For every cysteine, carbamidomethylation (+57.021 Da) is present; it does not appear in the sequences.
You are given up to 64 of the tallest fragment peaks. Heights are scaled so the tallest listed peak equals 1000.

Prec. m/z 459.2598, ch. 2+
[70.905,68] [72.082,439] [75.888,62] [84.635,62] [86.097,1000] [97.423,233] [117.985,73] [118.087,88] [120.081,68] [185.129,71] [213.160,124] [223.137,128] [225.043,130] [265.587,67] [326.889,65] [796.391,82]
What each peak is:
118.087	y1 +V
185.129	b2 +IA
213.160	y2-H2O
72.082	imm. V
86.097	imm. L/I
First choice: IANLAGM[Oxidation]IV
Certainty: 0.90
Intensity explained: 62%; Backbone bonds with an ion: 2 of 8; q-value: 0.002; Protein match: Large ribosomal subunit protein uL14 (rpl14p, A0A060HD91); Residues: 138-146; Organism: Nitrososphaera viennensis; Measured neutral mass: 916.505 Da; Order not fixed by the main ion series: I1-A2, N3-I8

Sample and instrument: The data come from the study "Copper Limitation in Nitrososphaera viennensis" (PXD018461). The sample material stems from Nitrososphaera viennensis EN76. Sample conditions: strain: EN76; material: cells; treatment: copper limitation (TETA chelator); time: 13 days; extract: TRIzol protein extract. The sample was digested using trypsin. Instrument of acquisition: Q Exactive Plus. Peaks come from MaxQuant's processed lists, in which most multiply charged fragments are given as 1+.